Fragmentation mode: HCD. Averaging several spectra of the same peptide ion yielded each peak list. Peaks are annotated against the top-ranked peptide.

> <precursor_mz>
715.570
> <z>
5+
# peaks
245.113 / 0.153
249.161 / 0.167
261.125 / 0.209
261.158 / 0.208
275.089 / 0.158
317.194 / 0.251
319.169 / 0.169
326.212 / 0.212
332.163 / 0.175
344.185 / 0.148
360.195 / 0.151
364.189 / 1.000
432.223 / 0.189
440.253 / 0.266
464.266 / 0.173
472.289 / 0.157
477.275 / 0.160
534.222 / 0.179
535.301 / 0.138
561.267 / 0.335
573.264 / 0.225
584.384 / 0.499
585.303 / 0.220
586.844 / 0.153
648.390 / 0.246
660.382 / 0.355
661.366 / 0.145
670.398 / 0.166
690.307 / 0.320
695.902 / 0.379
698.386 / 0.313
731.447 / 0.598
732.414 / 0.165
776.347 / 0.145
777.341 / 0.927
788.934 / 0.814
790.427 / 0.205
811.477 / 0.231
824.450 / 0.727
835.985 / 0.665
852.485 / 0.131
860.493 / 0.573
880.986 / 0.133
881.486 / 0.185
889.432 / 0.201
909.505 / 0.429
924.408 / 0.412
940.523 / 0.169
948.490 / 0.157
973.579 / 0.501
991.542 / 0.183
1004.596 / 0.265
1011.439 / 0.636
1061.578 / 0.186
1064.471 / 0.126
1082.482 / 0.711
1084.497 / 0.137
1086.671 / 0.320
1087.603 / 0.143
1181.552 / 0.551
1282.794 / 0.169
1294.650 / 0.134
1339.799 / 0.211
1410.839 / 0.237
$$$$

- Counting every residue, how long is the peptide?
  Residue count: 35.

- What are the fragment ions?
  y3+	317.194
y4+	432.223
b5+	464.266
b6+	535.301
y5+	561.267
internal PAFAAD	573.264
b12++	586.844
b7+	648.390
b13++	660.382
y6+	690.307
b14++	695.902
y7+	777.341
b16++	788.934
b17++	824.450
b18++	880.986
b18++ M+1	881.486
b19++	909.505
y8+	924.408
b10+	1004.596
y9+	1011.439
y10-H2O+	1064.471
y10+	1082.482
y11+	1181.552
y12+	1294.650

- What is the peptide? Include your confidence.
  LAAHAAIKEVPAFAADAIGYLDAIVASFSEEDAAR
Confidence: 0.99
Not ruled out: none close

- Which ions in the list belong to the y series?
  y3, y4, y5, y6, y7, y8, y9, y10, y11 and y12.

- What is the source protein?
  Adenylosuccinate lyase (purB, P0AB89), residues 47 to 81.

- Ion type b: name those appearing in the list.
  b5, b6, b7, b10, b12, b13, b14, b16, b17, b18 and b19.